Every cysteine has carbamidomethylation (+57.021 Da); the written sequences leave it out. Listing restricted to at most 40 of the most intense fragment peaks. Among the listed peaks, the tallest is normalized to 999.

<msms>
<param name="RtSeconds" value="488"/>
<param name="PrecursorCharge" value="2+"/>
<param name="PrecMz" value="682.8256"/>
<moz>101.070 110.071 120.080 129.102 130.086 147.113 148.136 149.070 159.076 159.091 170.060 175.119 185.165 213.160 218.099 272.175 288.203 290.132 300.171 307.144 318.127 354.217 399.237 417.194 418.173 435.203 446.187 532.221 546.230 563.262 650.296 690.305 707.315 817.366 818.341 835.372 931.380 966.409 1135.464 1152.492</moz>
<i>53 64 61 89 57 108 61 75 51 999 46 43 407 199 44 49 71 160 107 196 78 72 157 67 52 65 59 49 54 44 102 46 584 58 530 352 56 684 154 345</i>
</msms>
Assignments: 147.113 y1, 307.144 y2, 435.203 y3, 563.262 y4, 650.296 y5, 707.315 y6, 835.372 y7, 966.409 y8, 1152.492 y9, 213.160 b2, 399.237 b3, 129.102 y1-H2O, 130.086 y1-NH3, 417.194 y3-H2O, 418.173 y3-NH3, 546.230 y4-NH3, 817.366 y7-H2O, 818.341 y7-NH3, 1135.464 y9-NH3, 185.165 a2, 272.175 int(LW-CO), 290.132 int(WM-CO), 300.171 int(LW), 318.127 int(WM), 446.187 int(WMQ), 101.070 imm Q, 159.091 imm W
First choice: VLWMQGSQQCK - 0.99
Mods: only the fixed ones
Precursor mass error: -0.8 ppm
Bonds covered: 9 of 10
Neutral mass: 1363.637 Da

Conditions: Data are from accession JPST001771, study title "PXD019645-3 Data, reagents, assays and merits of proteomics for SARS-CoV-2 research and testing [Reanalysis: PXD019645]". Conditions of this sample: material: cells. Enzymatic digestion was performed using trypsin. Spectrometer: Orbitrap Fusion Lumos.